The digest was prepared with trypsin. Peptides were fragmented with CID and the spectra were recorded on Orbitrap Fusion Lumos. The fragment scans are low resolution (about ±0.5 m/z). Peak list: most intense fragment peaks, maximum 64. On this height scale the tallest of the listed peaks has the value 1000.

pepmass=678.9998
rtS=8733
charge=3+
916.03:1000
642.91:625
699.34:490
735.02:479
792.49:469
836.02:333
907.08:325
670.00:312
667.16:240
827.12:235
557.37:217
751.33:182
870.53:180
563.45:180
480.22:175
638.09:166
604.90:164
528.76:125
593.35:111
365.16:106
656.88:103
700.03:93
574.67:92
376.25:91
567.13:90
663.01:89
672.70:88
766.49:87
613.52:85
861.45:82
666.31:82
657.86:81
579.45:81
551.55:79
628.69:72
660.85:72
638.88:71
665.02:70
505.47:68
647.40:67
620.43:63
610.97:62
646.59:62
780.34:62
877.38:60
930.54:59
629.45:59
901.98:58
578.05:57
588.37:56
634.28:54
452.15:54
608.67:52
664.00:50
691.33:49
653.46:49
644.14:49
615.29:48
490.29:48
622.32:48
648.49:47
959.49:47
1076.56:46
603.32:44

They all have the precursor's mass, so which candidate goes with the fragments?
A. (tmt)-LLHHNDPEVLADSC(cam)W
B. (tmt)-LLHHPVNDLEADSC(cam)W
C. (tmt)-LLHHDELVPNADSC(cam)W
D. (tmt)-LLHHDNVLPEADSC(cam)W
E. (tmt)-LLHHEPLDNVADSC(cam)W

Answer A: (tmt)-LLHHNDPEVLADSC(cam)W.

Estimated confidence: very strong, 99%
Labelled peaks: b14++ = 916.03, b9++ = 642.91, b10++ = 699.34, b11++ = 735.02, b12++ = 792.49, b13++ = 836.02, b14-H2O++ = 907.08, b13-H2O++ = 827.12, y6+ = 751.33, b6++ = 480.22, y5+ = 638.09, b7++ or b12+++ = 528.76, b3+ or b8++ = 593.35, y2+ = 365.16, y4+ = 567.13, y3+ = 452.15, b6+ = 959.49, y9+ = 1076.56